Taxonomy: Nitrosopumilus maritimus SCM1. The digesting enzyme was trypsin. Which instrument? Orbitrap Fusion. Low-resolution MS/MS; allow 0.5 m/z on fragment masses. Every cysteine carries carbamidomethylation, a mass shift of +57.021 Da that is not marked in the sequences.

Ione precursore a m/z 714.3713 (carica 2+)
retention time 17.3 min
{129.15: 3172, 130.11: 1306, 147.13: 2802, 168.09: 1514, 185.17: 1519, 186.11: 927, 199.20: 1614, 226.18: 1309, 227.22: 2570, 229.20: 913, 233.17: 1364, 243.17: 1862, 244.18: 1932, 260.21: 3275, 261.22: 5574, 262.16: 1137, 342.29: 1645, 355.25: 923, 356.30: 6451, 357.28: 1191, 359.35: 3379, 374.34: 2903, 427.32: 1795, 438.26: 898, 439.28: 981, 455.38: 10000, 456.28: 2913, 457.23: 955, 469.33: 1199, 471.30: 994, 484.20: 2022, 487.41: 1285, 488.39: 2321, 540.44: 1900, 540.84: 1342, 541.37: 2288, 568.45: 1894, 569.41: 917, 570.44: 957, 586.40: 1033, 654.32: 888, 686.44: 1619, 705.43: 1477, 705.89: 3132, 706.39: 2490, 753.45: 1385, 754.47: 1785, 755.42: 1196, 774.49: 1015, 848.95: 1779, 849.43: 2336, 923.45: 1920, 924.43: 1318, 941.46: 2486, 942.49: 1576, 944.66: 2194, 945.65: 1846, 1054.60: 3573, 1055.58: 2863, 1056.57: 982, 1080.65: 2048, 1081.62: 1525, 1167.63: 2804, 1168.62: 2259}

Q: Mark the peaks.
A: 147.13 y1 | 261.22 y2 | 374.34 y3 | 487.41 y4 | 586.40 y5 | 774.49 y7 | 944.66 y9 | 484.20 b4 | 654.32 b6 | 941.46 b9 | 1054.60 b10 | 1167.63 b11 | 129.15 y1-18 | 243.17 y2-18 | 244.18 y2-17 | 356.30 y3-18 | 469.33 y4-18 | 568.45 y5-18 | 923.45 b9-18 | 541.37 b5 or y10^2+ | 705.43 parent-18^2+ | 924.43 b9-18 M+1 | 942.49 b9 M+1 | 1055.58 b10 M+1 | 1168.62 b11 M+1

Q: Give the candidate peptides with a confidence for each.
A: CEGHGLTSVIINK
Match confidence: 0.99
Runners-up: -

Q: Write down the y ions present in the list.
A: y1, y2, y3, y4, y5, y7 and y9.